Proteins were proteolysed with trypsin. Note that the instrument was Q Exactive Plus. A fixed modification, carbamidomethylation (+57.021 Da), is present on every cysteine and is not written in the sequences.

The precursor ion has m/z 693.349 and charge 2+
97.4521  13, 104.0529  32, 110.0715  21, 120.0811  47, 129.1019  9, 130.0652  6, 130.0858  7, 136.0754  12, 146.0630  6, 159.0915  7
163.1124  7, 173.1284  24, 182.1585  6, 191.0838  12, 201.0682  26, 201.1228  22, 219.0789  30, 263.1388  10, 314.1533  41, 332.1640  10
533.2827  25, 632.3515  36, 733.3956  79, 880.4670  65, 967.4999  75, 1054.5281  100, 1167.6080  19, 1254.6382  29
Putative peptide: MSLSSFTVNRPF - 0.99
Mods: none | Molecular formula: C62H96N16O18S | Matched intensity: 88% | Cleavages seen: 9 of 11 | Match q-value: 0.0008 | Measured neutral mass: 1384.683 Da | Peptide ends: one end was not made by the enzyme | Stretches of unproven order: N9-R10, P11-F12
Labelled peaks: 104.0529 = Imm-M, 120.0811 = Imm-F, 173.1284 = internal SL-CO, 191.0838 = a2, 201.0682 = b2-H2O, 201.1228 = internal SL, 219.0789 = b2, 263.1388 = y2, 314.1533 = b3-H2O, 332.1640 = b3, 533.2827 = y4, 632.3515 = y5, 733.3956 = y6, 880.4670 = y7, 967.4999 = y8, 1054.5281 = y9, 1167.6080 = y10, 1254.6382 = y11